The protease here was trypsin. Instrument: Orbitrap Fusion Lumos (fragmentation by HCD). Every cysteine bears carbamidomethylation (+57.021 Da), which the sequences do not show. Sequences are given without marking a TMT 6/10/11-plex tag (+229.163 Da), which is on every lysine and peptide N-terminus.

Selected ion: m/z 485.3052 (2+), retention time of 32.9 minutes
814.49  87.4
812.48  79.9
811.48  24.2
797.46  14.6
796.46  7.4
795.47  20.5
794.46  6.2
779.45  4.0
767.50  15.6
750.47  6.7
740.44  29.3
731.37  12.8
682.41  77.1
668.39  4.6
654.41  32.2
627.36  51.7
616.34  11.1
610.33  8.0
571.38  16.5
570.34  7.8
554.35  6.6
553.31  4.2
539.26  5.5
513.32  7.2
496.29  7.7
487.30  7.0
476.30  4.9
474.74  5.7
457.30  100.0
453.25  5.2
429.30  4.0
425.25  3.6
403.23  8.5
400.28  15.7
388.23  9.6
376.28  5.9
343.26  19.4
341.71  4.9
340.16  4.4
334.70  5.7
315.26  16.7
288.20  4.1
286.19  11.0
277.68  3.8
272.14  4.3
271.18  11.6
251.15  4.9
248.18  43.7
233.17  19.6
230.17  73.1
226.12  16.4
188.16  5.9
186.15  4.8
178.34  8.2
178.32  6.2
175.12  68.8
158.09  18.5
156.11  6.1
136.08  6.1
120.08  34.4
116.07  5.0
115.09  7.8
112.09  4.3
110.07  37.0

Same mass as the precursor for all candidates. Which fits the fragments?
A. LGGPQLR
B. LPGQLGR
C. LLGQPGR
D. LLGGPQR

Answer A: LGGPQLR. b and y ion matches: 10 for A, 3 for B, 3 for C and 3 for D.

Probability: 0.99
Fragment matches: 112.09 imm R-NH3, 158.09 y1-NH3, 175.12 y1, 230.17 cleaved tag, 271.18 y2-NH3, 288.20 y2, 315.26 a1, 340.16 int GGPQ, 343.26 b1, 400.28 b2, 429.30 a3, 457.30 b3, 476.30 p-H2O 2+, 496.29 y4-NH3, 513.32 y4, 553.31 y5-NH3, 554.35 b4, 570.34 y5, 610.33 y6-NH3, 627.36 y6, 654.41 a5, 682.41 b5